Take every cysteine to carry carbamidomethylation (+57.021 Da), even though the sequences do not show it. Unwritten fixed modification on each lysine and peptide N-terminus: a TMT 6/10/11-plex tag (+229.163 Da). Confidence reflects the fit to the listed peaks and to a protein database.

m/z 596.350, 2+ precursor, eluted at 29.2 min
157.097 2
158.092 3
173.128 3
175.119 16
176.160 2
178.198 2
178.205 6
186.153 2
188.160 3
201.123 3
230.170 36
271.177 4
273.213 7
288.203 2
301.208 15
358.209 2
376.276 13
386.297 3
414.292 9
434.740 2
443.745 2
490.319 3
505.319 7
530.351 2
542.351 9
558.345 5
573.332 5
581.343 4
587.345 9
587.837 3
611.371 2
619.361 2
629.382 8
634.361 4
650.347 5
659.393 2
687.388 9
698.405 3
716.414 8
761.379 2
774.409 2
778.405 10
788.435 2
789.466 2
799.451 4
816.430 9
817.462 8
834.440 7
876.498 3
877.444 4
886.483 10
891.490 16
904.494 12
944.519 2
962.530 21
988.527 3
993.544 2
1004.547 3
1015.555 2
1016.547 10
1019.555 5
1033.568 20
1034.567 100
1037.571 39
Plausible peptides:
1. AIQSSTSIR, probability 99%
Modified residues: only the fixed ones | Theoretical neutral mass: 1190.6822 Da | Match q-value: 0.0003 | From protein: Cullin-4A (Cul4a, Q3TCH7) | Protein positions: 72-80 | Stretches of unproven order: none
Annotation: {"y1": 175.12, "y2": 288.20, "y6": 650.35, "y7": 778.41, "y8": 891.49, "b1": 301.21, "b2": 414.29, "b3": 542.35, "b4": 629.38, "b5": 716.41, "b6": 817.46, "b7": 904.49, "y1-17": 158.09, "y2-17": 271.18, "y3-17": 358.21, "y7-17": 761.38, "b4-18": 611.37, "b5-18": 698.41, "b6-18": 799.45, "b7-18": 886.48, "a1": 273.21, "a2": 386.30, "a6": 789.47, "a7": 876.50, "precursor-18^2": 587.35, "precursor-17^2": 587.84, "intact tag": 230.17}

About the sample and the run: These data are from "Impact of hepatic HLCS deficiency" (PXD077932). Sample origin: Mus musculus. Recorded for this sample: run type: fraction series; material: liver; genotype: Hlcs floxed; time: 24 h fasted; tmt mix: eGFP-injected control and iCre-injected Hlcs liver knockout; fraction: 17. Cleavage enzyme: trypsin. For these measurements the instrument was Orbitrap Fusion Lumos and fragmentation was done by HCD.